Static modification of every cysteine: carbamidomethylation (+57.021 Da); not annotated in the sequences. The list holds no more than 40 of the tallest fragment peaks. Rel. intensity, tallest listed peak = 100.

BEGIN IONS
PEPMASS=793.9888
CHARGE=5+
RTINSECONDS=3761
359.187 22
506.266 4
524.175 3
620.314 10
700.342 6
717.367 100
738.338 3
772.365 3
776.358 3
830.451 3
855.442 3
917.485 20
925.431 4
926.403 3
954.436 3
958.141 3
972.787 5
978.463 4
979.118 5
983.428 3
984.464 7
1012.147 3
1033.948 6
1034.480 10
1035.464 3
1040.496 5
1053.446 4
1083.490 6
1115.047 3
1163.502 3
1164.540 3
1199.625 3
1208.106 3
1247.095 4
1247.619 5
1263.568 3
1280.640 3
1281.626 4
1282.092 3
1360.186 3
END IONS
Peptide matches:
1. DNGNGTYSCSYVPRKPVKHTAMVSWGGVSIPNSPFR | 60%
Measured neutral mass: 3964.908 Da
Fragment assignments: 620.31 y5, 717.37 y6, 359.19 y6^2+, 830.45 y7, 917.49 y8, 700.34 y6-NH3

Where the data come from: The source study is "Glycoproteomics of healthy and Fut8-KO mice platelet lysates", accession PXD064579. This sample is of Mus musculus origin. Sample details: material: platelet lysate; extract: HILIC glycopeptide enrichment of tryptic peptides. Proteins were subjected to digestion with trypsin. Instrument and fragmentation method: Orbitrap Exploris 480, HCD.